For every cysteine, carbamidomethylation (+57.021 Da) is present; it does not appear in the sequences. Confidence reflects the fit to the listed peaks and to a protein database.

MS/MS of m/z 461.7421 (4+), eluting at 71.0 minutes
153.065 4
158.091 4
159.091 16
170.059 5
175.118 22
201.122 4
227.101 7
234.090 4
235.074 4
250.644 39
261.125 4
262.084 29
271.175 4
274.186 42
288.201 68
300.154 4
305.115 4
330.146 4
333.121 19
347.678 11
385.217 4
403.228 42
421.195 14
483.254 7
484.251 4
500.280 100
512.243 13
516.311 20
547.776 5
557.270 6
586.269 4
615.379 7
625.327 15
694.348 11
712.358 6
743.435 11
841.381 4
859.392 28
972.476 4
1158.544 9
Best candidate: [+26.0157]-ERAEISM[+15.9949]LEGAVLDIR - 80%; else something unlisted - 20%
Peak identities: 175.118 [y1 +R]; 288.201 [y2 +I]; 403.228 [y3 +D]; 516.311 [y4 +L]; 615.379 [y5 +V]; 743.435 [y7 +GA]; 512.243 [b4]; 625.327 [b5 +I]; 712.358 [b6 +S]; 859.392 [b7 +M[+15.9949]]; 972.476 [b8 +L]; 1158.544 [b10 +EG]; 158.091 [y1-NH3]; 271.175 [y2-NH3]; 385.217 [y3-H2O]; 694.348 [b6-H2O]; 347.678 [b6-H2O(2+)]; 841.381 [b7-H2O]; 421.195 [b7-H2O(2+)]; 484.251 [a4]; 201.122 [int(IS)]; 235.074 [int(SM[+15.9949])]; 261.125 [int(M[+15.9949]L)]; 300.154 [int(LEG)]

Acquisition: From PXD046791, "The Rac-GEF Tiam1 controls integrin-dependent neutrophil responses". Sample source (organism): Mus musculus. Sample conditions: material: neutrophils; treatment: fMLP; bait GST-Rac1-G15A; extract: GST-Rac1-G15A pull-down, high-pH reversed-phase fractions. Protease used: trypsin. Spectra were recorded on Orbitrap Fusion Lumos using HCD fragmentation.